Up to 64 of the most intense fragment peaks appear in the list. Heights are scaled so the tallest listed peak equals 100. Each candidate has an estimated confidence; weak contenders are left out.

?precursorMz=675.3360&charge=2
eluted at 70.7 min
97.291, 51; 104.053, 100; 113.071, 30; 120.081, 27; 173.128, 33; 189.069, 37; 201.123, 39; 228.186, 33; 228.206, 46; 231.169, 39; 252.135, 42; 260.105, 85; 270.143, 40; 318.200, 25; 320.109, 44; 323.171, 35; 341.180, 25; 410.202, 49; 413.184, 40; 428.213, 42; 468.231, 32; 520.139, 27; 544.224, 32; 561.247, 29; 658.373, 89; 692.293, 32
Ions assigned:
  104.05 imm M
  658.37 y7
  320.11 b3
  428.21 internal PATAS
  252.14 internal PAT-H2O
  270.14 internal PAT
  231.17 y2
  189.07 b2
  692.29 b6
  544.22 b5-NH3
  561.25 b5
  318.20 y3
  341.18 internal PATA
Possible identities: {"GMMQLMPATASLV": "99%"}
Modified residues: none | Formula: C57H100N14O17S3 | Error: +1.6 ppm | Matched intensity: 52% | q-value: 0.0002 | Source protein: Soluble lytic murein transglycosylase SdpA (sdpA, A0A0H3C7P1) | Taxon: Caulobacter vibrioides | Neutral mass: 1348.657 Da | Order taken from the database: G1-M2, Q4-L5, P7-A10, L12-V13

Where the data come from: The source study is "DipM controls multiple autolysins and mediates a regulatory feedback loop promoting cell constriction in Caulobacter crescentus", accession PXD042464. The sample was sourced from Caulobacter vibrioides. Recorded for this sample: strain: NA1000 derivative; material: cells; extract: anti-FLAG co-immunoprecipitation after formaldehyde crosslinking. The digestion used trypsin. Fragmentation was carried out by HCD, with Q Exactive Plus as the instrument.